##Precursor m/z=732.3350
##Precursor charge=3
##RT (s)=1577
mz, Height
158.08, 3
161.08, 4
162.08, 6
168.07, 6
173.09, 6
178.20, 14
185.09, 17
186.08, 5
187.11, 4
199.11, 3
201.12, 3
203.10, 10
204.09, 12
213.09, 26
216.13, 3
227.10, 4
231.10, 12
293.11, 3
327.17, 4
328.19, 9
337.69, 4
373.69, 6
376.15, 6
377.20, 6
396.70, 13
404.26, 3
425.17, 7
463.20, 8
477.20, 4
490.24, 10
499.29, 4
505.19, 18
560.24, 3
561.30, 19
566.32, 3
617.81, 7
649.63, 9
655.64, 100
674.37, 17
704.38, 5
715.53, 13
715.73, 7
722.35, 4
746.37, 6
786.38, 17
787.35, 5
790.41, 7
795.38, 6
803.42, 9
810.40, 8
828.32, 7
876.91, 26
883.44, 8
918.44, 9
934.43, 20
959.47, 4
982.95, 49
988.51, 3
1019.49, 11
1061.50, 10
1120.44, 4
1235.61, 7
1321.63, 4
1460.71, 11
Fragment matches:
377.20	y3 +TEK
674.37	y6 +PSI
337.69	y6(2+)
803.42	y7 +E
918.44	y8 +D
1019.49	y9 +T
617.81	y11(2+) +SK
1460.71	y13 +PE
795.38	y14(2+) +E
876.91	y15(2+) +Y
934.43	y16(2+) +D
982.95	y17(2+) +P
655.64	y17(3+)
231.10	b2 +ET
722.35	y13-17(2+)
213.09	b2-18
425.17	b4-18
203.10	a2
376.15	internal PDY
477.20	internal TPDY
505.19	internal PDYE
Ranked matches:
#1 ETPDYEPESKTDEPSITEK - 99%
Share of listed intensity explained: 55% | Protein: Uncharacterized protein (LOC112275912, A0A2K1IJ93) | Residues: 148-166 | Species: Physcomitrium patens | Order not fixed by the main ion series: E1-T2, P7-E8, S9-K10, P14-I16, T17-K19

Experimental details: The sample is from Physcomitrium patens. Peptidomic mass spectrometry of the moss Physcomitrella patens was used to validate translation of small open reading frames predicted in long non-coding RNAs. Endogenous peptide extraction as described previously; LC-MS/MS on a Q Exactive HF. Sample conditions: material: gametophore; extract: endogenous peptides. The peptides were measured without protease digestion. Measured on Q Exactive HF (HCD).